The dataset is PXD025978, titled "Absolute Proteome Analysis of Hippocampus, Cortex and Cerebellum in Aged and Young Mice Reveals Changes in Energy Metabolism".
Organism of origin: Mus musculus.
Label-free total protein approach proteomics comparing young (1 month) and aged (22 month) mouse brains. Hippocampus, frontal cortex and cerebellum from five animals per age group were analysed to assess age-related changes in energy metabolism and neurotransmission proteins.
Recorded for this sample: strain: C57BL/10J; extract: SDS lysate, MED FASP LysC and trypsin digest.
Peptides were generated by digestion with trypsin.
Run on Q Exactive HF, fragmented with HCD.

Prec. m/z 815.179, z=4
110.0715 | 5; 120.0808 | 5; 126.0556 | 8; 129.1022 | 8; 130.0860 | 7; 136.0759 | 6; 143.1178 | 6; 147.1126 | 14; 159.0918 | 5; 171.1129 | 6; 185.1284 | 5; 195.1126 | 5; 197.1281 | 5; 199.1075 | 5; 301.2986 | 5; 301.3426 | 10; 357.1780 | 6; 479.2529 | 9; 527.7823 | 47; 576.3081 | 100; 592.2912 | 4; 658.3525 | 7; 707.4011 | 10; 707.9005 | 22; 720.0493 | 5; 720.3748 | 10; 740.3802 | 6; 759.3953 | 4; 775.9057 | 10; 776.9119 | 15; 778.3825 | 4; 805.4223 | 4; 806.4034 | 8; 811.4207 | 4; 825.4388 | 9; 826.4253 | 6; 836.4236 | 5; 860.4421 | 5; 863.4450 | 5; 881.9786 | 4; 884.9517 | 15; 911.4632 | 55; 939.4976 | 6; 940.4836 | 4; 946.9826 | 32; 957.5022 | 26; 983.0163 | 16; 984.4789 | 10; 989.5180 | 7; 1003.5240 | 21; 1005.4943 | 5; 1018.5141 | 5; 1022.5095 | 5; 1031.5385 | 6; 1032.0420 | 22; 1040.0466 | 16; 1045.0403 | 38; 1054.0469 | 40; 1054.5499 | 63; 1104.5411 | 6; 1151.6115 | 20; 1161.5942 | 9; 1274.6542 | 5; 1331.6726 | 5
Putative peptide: GLTNQRAQDILARDGPN[+0.9840]ALTPPPTTPEWVK
Confidence: 95%
Close rivals: none
Elemental formula: C143H229N41O46; Calculated monoisotopic mass: 3256.6840 Da; Explained intensity: 68%; Cleavages seen: 15 of 29; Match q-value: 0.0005; From protein: Sodium/potassium-transporting ATPase subunit alpha-2 (Atp1a2, Q6PIE5); Location: 60-89; Species: Mus musculus; Observed mass: 3256.687 Da; Residues whose order the peaks leave open: G1-L2, T3-R6, A7-D9, I10-D14, P16-N17, P26-V29
Annotated peaks: [(576.31, "y10^2"), (1054.55, "y9"), (911.46, "b17^2"), (527.78, "y9^2"), (1054.05, "b20^2"), (1045.04, "b20-18^2"), (946.98, "b18^2"), (957.50, "y8"), (1003.52, "b19^2"), (1151.61, "y10"), (776.91, "b14^2"), (147.11, "y1"), (984.48, "b9"), (479.25, "y8^2"), (129.10, "y1-18"), (658.35, "y5"), (130.09, "y1-17"), (171.11, "b2"), (357.18, "internal-QDI"), (143.12, "a2"), (939.50, "y8-18"), (860.44, "y7"), (195.11, "internal-PP"), (185.13, "internal-LA"), (863.45, "y24^3"), (199.11, "internal-TP"), (159.09, "W immonium"), (940.48, "y8-17"), (805.42, "b15^2"), (759.40, "y6")]